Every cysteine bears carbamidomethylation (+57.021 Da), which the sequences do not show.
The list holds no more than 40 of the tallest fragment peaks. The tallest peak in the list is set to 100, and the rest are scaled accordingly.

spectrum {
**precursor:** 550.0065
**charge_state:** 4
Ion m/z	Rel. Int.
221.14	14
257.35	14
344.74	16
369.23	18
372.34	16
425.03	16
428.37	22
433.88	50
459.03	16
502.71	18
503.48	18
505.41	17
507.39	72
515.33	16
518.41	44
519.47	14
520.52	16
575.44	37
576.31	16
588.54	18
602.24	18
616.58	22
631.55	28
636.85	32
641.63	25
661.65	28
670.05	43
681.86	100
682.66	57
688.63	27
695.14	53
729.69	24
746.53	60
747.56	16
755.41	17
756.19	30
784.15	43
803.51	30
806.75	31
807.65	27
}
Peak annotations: none made
Peptide candidates: no confident match
Measured neutral mass: 2195.997 Da

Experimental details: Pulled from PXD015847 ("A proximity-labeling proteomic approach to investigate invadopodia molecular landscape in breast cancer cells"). Sample: Homo sapiens. Experimental condition: strain: MDA-MB-231; material: cells; extract: avidin pulldown of biotinylated proteins. Digestion protease: trypsin. The mass spectrometer was LTQ Orbitrap Velos. The fragment scans are low resolution (about ±0.5 m/z).